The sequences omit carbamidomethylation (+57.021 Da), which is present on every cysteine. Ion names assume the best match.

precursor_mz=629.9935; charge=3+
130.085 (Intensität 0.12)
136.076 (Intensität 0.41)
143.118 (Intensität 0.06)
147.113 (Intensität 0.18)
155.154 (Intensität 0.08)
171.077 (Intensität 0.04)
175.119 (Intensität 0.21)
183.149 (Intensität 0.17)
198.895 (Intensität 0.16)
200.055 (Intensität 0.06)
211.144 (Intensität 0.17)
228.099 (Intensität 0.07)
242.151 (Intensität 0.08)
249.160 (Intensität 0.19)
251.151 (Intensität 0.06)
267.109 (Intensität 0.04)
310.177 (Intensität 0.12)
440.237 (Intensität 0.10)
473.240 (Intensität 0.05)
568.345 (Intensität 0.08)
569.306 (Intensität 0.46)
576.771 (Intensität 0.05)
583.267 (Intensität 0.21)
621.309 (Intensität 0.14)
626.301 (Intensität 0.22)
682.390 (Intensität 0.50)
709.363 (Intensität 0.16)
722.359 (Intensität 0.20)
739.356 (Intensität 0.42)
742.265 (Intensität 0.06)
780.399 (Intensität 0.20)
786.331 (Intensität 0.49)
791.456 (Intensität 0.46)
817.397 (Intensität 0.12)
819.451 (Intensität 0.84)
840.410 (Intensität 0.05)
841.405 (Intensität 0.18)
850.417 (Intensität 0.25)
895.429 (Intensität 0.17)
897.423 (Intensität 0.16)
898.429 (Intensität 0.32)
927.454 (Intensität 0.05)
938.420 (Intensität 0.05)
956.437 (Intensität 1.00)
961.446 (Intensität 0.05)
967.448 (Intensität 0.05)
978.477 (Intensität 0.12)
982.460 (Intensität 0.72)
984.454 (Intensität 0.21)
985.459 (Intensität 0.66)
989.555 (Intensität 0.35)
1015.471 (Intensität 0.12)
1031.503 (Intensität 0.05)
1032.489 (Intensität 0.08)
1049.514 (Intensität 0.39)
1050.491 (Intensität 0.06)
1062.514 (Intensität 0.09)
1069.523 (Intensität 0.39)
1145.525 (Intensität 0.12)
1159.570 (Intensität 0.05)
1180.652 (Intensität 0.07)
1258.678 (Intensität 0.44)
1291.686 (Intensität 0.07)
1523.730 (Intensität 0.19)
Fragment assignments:
mz,ion
175.119,y1
440.237,y4
626.301,y6
786.331,y7
956.437,y9
1069.523,y10
569.306,b5
682.390,b6
819.451,b7
989.555,b9
938.420,y9-18
791.456,a7
Possible sequences:
1. LSRPDIHLGLCGEHGAR: 99%
Chemical formula: C79H130N28O24S
Error: +2.8 ppm
Share of listed intensity explained: 38%
Bond coverage: 9 of 16
Measured neutral mass: 1886.959 Da
Likely also present: GDTSGTGVCFTR/2 at m/z 629.28, with y4 583.267, y6 739.356, y7 840.410, y8 897.423, y9 984.454

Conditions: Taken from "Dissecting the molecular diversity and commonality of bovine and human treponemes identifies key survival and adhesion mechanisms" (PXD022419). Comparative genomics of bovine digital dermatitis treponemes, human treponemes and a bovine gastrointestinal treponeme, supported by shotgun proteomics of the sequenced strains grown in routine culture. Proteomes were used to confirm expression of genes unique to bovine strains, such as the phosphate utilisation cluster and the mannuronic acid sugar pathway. The sample: organism: Treponema phagedenis; material: cell pellet. Cleavage enzyme: trypsin. What were the spectra measured on? Q Exactive.